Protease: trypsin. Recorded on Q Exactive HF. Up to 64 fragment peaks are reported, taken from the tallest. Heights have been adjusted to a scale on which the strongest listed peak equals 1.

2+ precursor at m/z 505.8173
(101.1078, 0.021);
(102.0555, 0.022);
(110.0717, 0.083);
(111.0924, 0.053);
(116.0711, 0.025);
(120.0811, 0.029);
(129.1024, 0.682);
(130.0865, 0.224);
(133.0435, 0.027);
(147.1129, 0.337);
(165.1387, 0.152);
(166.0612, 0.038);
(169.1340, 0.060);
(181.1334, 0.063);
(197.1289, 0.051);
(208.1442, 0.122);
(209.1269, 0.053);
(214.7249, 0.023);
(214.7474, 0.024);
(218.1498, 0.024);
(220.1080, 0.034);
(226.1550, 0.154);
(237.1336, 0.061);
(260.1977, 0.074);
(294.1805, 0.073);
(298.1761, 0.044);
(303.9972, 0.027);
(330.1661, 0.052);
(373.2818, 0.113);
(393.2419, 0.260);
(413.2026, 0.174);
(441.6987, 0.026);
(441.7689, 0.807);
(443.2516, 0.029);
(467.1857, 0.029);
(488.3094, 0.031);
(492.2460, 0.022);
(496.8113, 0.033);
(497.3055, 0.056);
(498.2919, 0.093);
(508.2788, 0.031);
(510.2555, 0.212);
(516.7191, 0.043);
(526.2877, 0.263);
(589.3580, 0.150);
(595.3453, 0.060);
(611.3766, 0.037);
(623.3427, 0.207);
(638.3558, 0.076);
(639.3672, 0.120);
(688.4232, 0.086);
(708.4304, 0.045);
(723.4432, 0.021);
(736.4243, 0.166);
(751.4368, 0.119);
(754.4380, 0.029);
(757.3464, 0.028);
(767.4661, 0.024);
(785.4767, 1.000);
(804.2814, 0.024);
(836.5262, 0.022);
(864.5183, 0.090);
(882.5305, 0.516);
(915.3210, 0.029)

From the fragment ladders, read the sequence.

Precursor at m/z 505.8173 and 2+, hence neutral mass 1009.620 Da.

y series, read from the C-terminus, beginning at water plus a proton (19.018):
y1 147.1129: +128.0951 = K
y2 260.1977: +113.0848 = L/I
y3 373.2818: +113.0841 = L/I
y4 488.3094: +115.0276 = D
y5 589.3580: +101.0486 = T
y6 688.4232: +99.0652 = V
y7 785.4767: +97.0535 = P
y8 882.5305: +97.0538 = P
Interval from the last y ion to the full peptide (MH+): 128.10 = K

From a start of one proton (1.007), the b ions read from the N-terminal end:
b2 226.1550: +225.1477 = a gap, perhaps K + P
b? 638.3558: +412.2008 = an unread stretch
b? 751.4368: +113.0810 = L/I
b? 864.5183: +113.0815 = L/I
The gap from the last b ion to the whole peptide (MH+, less water) is 128.10, which corresponds to K

The matched peptide reads KPPVTDLIK and has a calculated mass of 1009.617 Da. Note that the steps do not separate L from I.

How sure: 99%
Peak annotations:
mz,ion
101.1078,a1
129.1024,y1-H2O
130.0865,y1-NH3
147.1129,y1
169.1340,internal-PV-CO
197.1289,internal-PV
208.1442,b2-H2O
209.1269,b2-NH3
226.1550,b2
260.1977,y2
294.1805,internal-PPV
298.1761,internal-PVT
330.1661,internal-TDL
373.2818,y3
393.2419,y7 2+
413.2026,internal-PVTD
441.7689,y8 2+
443.2516,internal-TDLI
488.3094,y4
496.8113,precursor-H2O 2+
497.3055,precursor-NH3 2+
510.2555,internal-PPVTD
526.2877,internal-PVTDL
589.3580,y5
623.3427,internal-PPVTDL
638.3558,b6
639.3672,internal-PVTDLI
688.4232,y6
723.4432,a7
751.4368,b7
767.4661,y7-H2O
785.4767,y7
836.5262,a8
864.5183,b8
882.5305,y8